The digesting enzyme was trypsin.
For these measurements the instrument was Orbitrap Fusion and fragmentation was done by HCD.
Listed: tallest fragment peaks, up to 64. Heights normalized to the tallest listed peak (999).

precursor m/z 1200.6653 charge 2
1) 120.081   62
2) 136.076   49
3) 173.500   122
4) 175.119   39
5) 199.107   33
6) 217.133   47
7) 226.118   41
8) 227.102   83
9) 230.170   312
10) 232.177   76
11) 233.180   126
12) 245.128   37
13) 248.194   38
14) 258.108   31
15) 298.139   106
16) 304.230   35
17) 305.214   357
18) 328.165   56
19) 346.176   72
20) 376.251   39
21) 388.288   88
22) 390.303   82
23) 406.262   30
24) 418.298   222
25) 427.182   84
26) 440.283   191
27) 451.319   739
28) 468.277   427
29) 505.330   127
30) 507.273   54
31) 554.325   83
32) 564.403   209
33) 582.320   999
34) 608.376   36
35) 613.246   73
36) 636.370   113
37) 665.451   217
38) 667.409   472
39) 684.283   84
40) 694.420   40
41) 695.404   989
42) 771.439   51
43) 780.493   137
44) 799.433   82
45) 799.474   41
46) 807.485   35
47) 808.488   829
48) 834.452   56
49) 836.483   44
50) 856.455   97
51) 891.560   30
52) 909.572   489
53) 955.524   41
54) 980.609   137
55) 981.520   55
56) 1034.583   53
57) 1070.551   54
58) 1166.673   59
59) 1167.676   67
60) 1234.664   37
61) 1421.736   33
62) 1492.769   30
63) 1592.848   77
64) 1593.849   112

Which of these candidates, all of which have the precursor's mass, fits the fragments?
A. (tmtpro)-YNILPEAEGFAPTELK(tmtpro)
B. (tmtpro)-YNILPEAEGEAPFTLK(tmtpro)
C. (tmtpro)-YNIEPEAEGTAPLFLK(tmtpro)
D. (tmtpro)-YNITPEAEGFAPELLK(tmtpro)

Answer: B
b and y ions with a match: 11 for A, 13 for B, 5 for C and 5 for D.

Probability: 99%
Interpreted peaks: 582.320 [b2], 695.404 [b3], 808.488 [b4], 451.319 [y1], 909.572 [y5], 667.409 [a3], 468.277 [b1], 305.214 [whole tag], 665.451 [y3], 564.403 [y2], 440.283 [a1], 980.609 [y6], 780.493 [a4], 1593.849 [y12 M+1], 298.139 [int. PEA], 427.182 [int. PEAE], 227.102 [int. PE], 554.325 [a2], 1592.848 [y12], 613.246 [int. PEAEGE], 346.176 [int. PFT], 1167.676 [y8 M+1], 120.081 [F immonium], 1166.673 [y8], 328.165 [int. PFT-H2O], 1034.583 [b6], 136.076 [Y immonium], 217.133 [int. PF-CO], 245.128 [int. PF], 1234.664 [b8], 199.107 [int. PE-CO], 258.108 [int. AEG], 891.560 [y5-H2O]